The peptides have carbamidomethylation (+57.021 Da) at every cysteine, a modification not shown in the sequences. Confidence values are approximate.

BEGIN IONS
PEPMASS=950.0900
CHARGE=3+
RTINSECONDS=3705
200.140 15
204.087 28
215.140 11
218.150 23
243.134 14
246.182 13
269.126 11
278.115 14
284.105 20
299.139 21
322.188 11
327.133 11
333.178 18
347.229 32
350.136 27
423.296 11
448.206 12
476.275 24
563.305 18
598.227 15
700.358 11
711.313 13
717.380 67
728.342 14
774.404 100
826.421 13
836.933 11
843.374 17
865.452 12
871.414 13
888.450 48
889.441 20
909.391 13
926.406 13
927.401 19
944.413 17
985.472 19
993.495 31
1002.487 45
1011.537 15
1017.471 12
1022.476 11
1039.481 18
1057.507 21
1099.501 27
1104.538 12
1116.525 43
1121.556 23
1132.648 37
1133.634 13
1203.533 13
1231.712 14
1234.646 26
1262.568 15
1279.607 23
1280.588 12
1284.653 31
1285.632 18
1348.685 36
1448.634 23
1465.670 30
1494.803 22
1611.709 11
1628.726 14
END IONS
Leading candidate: WNGGEALDTLYYGEYNNNGPGSETVK (probable, 90%)
Modifications: none | Theoretical neutral mass: 2847.2624 Da | Precursor mass error: -5.0 ppm | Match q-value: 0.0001 | Measured neutral mass: 2847.248 Da
Annotated peaks: 215.14 = internal-TL, 246.18 = y2, 269.13 = internal-NGP, 278.12 = internal-YN, 284.11 = b2-NH3, 299.14 = internal-GPGS, 327.13 = internal-YY, 347.23 = y3, 350.14 = internal-YGE, 476.28 = y4, 563.31 = y5, 598.23 = b6-NH3, 700.36 = y7-NH3, 711.31 = b7-NH3, 717.38 = y7, 728.34 = b7, 774.40 = y8, 843.37 = b8, 871.41 = y9-NH3, 888.45 = y9, 926.41 = b9-H2O, 927.40 = b9-NH3, 944.41 = b9, 985.47 = y10-NH3, 1002.49 = y10, 1039.48 = b10-H2O, 1057.51 = b10, 1099.50 = y11-NH3, 1116.53 = y11, 1203.53 = b11-NH3, 1262.57 = y12-NH3, 1279.61 = y12, 1448.63 = y14-NH3, 1465.67 = y14, 1611.71 = y15-NH3, 1628.73 = y15

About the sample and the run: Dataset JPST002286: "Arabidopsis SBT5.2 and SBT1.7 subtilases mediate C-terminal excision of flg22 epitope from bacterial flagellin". Experimental condition: organism: Arabidopsis thaliana; strain: Columbia; material: submerged culture medium; genotype: wild type; medium: B5 liquid medium with 1% sucrose; extract: Lys-C/trypsin digest. The peptides result from digestion with trypsin. The peptide ions were fragmented by HCD; the mass spectrometer was Q Exactive.